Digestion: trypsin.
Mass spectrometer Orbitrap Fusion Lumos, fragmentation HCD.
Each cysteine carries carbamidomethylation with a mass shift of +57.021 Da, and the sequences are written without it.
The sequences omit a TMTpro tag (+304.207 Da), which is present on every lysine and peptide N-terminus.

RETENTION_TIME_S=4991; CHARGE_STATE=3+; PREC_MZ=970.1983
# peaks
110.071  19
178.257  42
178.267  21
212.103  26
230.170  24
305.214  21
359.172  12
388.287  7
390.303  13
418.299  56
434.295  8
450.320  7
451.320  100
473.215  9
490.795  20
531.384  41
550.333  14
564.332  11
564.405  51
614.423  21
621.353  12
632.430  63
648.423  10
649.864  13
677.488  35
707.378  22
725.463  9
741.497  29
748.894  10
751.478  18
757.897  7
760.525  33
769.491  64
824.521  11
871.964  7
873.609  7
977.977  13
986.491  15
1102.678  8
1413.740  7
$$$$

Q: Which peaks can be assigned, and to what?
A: 451.320: y1 +K, 564.405: y2 +I, 677.488: y3 +L, 824.521: y4 +M[Oxidation], 418.299: b1 +I, 531.384: b2 +I, 632.430: b3 +T, 769.491: b4 +H, 490.795: b6²⁺ +PN, 564.332: b7²⁺ +F, 621.353: b8²⁺ +N, 649.864: b9²⁺ +G, 1413.740: b10 +N[Deamidated], 707.378: b10²⁺, 757.897: b11²⁺ +T, 871.964: b13²⁺ +LD, 986.491: b15²⁺ +ND, 434.295: y1-NH3, 760.525: y4-CH4SO, 873.609: y5-CH4SO, 1102.678: y7-CH4SO, 614.423: b3-H2O, 751.478: b4-H2O, 748.894: b11-H2O²⁺, 977.977: b15-NH3²⁺, 390.303: a1, 741.497: a4, 212.103: internal-PN, 359.172: internal-PNF, 473.215: internal-PNFN, 110.071: imm(H), 305.214: whole tag

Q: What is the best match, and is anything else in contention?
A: IITHPNFNGN[Deamidated]TLDNDIM[Oxidation]LIK
Estimated confidence: 0.98